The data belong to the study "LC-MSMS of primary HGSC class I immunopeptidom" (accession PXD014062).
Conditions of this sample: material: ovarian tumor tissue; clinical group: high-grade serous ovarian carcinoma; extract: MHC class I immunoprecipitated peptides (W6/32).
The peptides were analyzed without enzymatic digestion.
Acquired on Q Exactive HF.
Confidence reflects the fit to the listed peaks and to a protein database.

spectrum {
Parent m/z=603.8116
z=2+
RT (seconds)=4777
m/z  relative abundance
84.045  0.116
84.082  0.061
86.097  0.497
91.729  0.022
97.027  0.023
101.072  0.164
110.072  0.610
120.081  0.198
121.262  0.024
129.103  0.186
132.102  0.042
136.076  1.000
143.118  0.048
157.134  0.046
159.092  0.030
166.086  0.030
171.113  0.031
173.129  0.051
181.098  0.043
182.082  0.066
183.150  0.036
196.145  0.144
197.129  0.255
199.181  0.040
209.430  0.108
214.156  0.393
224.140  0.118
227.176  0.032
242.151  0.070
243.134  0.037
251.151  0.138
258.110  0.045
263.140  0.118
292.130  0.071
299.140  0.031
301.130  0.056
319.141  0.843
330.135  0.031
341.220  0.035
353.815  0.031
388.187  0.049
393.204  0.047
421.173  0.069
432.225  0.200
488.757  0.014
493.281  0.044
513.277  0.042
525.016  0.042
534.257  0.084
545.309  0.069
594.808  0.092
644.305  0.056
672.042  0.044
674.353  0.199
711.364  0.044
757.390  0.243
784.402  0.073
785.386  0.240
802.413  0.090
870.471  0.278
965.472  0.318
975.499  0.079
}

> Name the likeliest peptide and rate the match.
1) QLYQEIIHY, secure

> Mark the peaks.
{"84.045": "imm. E-H2O", "86.097": "imm. L/I", "101.072": "a1", "110.072": "imm. H", "136.076": "imm. Y", "182.082": "y1", "199.181": "internal-II-CO", "214.156": "a2", "224.140": "b2-H2O", "227.176": "internal-II", "242.151": "b2", "243.134": "internal-EI", "251.151": "internal-IH", "258.110": "internal-QE", "292.130": "internal-YQ", "301.130": "y2-H2O", "319.141": "y2", "388.187": "b3-NH3", "421.173": "internal-YQE", "432.225": "y3", "493.281": "internal-EIIH", "513.277": "b8++", "534.257": "internal-LYQE", "545.309": "y4", "594.808": "parent-H2O++", "644.305": "b5-H2O", "674.353": "y5", "757.390": "b6-H2O", "784.402": "y6-H2O", "785.386": "y6-NH3", "802.413": "y6", "870.471": "b7-H2O", "965.472": "y7"}

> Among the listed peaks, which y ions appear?
y1, y2, y3, y4, y5, y6 and y7.